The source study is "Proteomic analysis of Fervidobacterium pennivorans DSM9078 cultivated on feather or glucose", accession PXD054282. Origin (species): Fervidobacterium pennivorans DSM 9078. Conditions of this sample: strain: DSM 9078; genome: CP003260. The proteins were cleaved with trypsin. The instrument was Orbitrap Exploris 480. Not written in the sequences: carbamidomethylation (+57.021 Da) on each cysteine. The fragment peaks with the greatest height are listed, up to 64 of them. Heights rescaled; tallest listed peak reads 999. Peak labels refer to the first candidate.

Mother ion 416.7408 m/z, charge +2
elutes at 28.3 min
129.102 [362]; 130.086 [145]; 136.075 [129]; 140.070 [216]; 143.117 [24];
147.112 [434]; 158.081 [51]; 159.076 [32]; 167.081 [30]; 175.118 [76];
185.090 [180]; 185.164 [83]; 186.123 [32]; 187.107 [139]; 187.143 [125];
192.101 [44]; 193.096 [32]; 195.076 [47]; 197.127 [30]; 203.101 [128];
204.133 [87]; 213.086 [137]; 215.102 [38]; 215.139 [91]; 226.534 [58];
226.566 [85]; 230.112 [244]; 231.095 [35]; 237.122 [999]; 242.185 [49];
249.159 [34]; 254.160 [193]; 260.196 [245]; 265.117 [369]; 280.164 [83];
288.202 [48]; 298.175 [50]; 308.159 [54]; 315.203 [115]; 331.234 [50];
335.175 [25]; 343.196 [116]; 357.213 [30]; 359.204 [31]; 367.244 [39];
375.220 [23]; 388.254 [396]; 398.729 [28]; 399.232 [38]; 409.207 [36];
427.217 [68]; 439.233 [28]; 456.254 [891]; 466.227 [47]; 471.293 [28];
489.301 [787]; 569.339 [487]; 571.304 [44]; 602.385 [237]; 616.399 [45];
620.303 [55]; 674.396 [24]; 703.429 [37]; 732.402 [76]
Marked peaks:
y1: 147.112
y2: 260.196
y3: 331.234
y4: 388.254
y5: 489.301
y6: 602.385
y7: 703.429
b2: 231.095
y1-H2O: 129.102
y1-NH3: 130.086
y2-H2O: 242.185
y5-H2O: 471.293
b2-H2O: 213.086
b4-H2O: 427.217
a2: 203.101
TGA internal: 230.112
ITGA internal: 343.196
Putative peptide: ETITGAIK, probability 0.99
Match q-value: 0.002
Species: Fervidobacterium pennivorans
Precursor neutral mass: 831.467 Da
Order not fixed by the main ion series: none